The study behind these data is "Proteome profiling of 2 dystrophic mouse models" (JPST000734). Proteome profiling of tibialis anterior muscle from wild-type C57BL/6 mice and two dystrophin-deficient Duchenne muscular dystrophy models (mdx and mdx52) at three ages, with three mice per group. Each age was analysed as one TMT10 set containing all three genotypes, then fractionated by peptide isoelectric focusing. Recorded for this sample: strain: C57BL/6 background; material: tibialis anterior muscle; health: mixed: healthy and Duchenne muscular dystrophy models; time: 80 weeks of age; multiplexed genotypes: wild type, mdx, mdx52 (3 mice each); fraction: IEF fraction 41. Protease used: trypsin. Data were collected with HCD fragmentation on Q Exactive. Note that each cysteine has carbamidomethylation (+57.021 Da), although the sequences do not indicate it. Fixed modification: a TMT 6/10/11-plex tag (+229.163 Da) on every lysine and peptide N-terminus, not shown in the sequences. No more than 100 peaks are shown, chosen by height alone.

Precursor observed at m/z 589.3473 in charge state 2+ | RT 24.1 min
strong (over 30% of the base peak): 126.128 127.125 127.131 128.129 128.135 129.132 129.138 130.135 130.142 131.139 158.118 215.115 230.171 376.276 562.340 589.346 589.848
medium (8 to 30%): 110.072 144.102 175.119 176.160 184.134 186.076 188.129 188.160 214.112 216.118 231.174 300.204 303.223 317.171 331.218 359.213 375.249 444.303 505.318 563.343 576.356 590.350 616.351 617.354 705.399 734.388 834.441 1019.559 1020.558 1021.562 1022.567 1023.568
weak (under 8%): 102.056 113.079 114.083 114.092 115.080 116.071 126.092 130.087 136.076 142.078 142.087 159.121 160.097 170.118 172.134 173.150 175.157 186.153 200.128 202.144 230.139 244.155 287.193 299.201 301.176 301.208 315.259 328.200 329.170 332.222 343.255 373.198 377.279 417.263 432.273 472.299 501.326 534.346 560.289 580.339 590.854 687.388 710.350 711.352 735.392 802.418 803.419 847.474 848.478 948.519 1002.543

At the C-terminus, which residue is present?
K, that is, lysine.

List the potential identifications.
TLGDGEK
ID confidence: 0.99

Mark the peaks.
imm(E) at 102.056; tag reporter at 126.128; tag reporter at 127.125; tag reporter at 127.131; tag reporter at 128.129; tag reporter at 128.135; tag reporter at 129.132; tag reporter at 129.138; tag reporter at 130.135; tag reporter at 130.142; tag reporter at 131.139; whole tag at 230.171; whole tag isotope at 231.174; a1 at 303.223; b1 at 331.218; b1 isotope at 332.222; y1 at 376.276; y1 isotope at 377.279; b2 at 444.303; b3 at 501.326; y2 at 505.318; y3 at 562.340; y3 isotope at 563.343; prec-H2O++ at 580.339; prec++ at 589.346; prec++ isotope at 589.848; prec++ 2nd isotope at 590.350; prec++ 3rd isotope at 590.854; b4 at 616.351; b4 isotope at 617.354; y5 at 734.388; y5 isotope at 735.392; b6 at 802.418; b6 isotope at 803.419; y6 at 847.474; y6 isotope at 848.478

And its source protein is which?
Dystonin (Dst, Q91ZU6), residues 1458 to 1464.

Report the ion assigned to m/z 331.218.
m/z 331.218 represents b1, namely the first residue (T), charge 1+.